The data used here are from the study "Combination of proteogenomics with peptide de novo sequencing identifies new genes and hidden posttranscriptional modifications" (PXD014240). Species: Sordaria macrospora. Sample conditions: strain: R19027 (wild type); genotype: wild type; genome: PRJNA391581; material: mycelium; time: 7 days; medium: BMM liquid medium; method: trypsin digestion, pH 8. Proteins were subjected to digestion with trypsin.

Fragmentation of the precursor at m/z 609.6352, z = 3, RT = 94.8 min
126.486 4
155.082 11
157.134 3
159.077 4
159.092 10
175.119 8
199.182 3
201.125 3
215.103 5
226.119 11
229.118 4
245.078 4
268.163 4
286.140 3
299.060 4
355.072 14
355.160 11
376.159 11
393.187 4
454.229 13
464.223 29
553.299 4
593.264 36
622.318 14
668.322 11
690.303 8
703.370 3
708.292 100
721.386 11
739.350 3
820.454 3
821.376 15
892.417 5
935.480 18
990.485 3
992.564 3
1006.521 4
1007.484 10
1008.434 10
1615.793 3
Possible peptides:
1) GPLPQEVVDALDEAW(diox)R 0.90
Modified residues: dioxidation on W15; Chemical formula: C80H123N21O28; Calculated monoisotopic mass: 1825.8846 Da; Error: -0.5 ppm; Matched intensity: 83%; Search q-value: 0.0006
Interpreted peaks:
126.486 4 n/a
155.082 11 b2
157.134 3 n/a
159.077 4 n/a
159.092 10 imm W
175.119 8 y1
199.182 3 n/a
201.125 3 internal EV-CO
215.103 5 internal VD
226.119 11 internal PQ
229.118 4 internal EV
245.078 4 internal DE
268.163 4 b3
286.140 3 internal VDA
299.060 4 n/a
355.072 14 n/a
355.160 11 internal PQE
376.159 11 y2-NH3
393.187 4 y2
454.229 13 internal PQEV
464.223 29 y3
553.299 4 internal PQEVV
593.264 36 y4
622.318 14 b6
668.322 11 internal PQEVVD
690.303 8 n/a
703.370 3 b7-H2O
708.292 100 y5
721.386 11 b7
739.350 3 n/a
820.454 3 b8
821.376 15 y6
892.417 5 y7
935.480 18 b9
990.485 3 n/a
992.564 3 n/a
1006.521 4 b10
1007.484 10 n/a
1008.434 10 n/a
1615.793 3 n/a